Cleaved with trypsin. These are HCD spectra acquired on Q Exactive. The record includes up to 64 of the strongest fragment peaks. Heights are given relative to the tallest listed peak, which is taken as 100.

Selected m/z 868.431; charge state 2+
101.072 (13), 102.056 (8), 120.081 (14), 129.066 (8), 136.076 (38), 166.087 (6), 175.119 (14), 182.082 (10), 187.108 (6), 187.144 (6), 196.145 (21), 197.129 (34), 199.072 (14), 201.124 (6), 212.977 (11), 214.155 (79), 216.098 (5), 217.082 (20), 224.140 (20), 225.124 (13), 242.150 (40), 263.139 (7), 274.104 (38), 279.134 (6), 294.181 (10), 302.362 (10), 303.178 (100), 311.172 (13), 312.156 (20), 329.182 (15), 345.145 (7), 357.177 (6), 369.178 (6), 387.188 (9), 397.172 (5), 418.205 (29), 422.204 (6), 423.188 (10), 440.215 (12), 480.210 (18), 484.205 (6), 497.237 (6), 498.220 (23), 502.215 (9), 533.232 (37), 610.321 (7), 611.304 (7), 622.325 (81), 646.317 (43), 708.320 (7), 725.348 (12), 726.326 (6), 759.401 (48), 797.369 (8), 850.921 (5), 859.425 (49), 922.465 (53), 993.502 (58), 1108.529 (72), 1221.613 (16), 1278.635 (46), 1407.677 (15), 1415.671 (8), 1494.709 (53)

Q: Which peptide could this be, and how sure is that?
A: QLSEGLDAYLLDDQR
Probability correct: 99%
Alternative assignments: none in contention

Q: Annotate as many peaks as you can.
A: 303.178 = y2, 214.155 = a2, 1108.529 = y9, 993.502 = y8, 1494.709 = y13, 922.465 = y7, 859.425 = parent-H2O^2, 759.401 = y6, 1278.635 = y11, 646.317 = y5, 242.150 = b2, 136.076 = immonium Y, 274.104 = internal-SEG, 533.232 = y4, 418.205 = y3, 498.220 = b5-NH3, 224.140 = b2-H2O, 312.156 = b3-NH3, 217.082 = internal-SE, 1221.613 = y10, 1407.677 = y12, 329.182 = b3, 199.072 = internal-SE-H2O, 175.119 = y1, 311.172 = b3-H2O, 101.072 = a1, 225.124 = b2-NH3, 725.348 = b7-H2O, 440.215 = b4-H2O, 387.188 = internal-LSEG, 102.056 = immonium E, 1415.671 = b13-H2O, 797.369 = b8-NH3, 610.321 = b6-H2O, 726.326 = b7-NH3, 497.237 = b5-H2O, 201.124 = internal-LS, 357.177 = internal-GLDA

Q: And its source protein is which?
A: Cell division protein ZipA (zipA, A0AAN5KRV8), residues 218 to 232; number of other genes with the same peptide: 3.

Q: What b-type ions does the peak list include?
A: b2 and b3.

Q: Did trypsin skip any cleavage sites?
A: None.

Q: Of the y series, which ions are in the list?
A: y1, y2, y3, y4, y5, y6, y7, y8, y9, y10, y11, y12 and y13.